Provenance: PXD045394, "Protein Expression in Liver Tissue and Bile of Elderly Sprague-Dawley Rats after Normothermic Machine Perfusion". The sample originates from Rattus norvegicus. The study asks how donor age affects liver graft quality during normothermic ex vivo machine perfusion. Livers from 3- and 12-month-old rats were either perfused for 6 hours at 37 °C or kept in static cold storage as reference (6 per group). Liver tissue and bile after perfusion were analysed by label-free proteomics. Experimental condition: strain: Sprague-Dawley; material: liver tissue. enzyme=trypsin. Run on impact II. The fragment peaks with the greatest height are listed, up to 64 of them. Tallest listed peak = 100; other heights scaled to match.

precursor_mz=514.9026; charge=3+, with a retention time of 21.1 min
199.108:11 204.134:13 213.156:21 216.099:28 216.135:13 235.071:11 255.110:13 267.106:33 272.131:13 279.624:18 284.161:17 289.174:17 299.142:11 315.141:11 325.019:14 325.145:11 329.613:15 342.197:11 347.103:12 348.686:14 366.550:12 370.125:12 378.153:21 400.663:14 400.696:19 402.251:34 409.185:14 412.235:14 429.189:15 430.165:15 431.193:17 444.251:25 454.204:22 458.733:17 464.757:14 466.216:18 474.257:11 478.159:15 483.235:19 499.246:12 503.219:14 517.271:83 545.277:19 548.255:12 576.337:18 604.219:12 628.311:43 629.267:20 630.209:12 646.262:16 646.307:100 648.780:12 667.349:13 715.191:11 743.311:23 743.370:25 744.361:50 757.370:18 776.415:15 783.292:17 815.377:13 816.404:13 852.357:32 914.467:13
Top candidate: HEYQANGPEDLNR
Conf.: near certain
Modifications: none
Precursor error: +0.1 ppm
Explained intensity: 38%
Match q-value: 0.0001
Order not shown by the fragments: H1-E2, L11-R13
Ion assignments: 402.251 -> y3; 517.271 -> y4; 646.307 -> y5; 743.370 -> y6; 400.696 -> y7(2+); 267.106 -> b2; 430.165 -> b3; 279.624 -> b4(2+); 629.267 -> b5; 315.141 -> b5(2+); 743.311 -> b6; 400.663 -> b7(2+); 272.131 -> y2-NH3; 628.311 -> y5-H2O; 548.255 -> y10-H2O(2+); 783.292 -> b7-NH3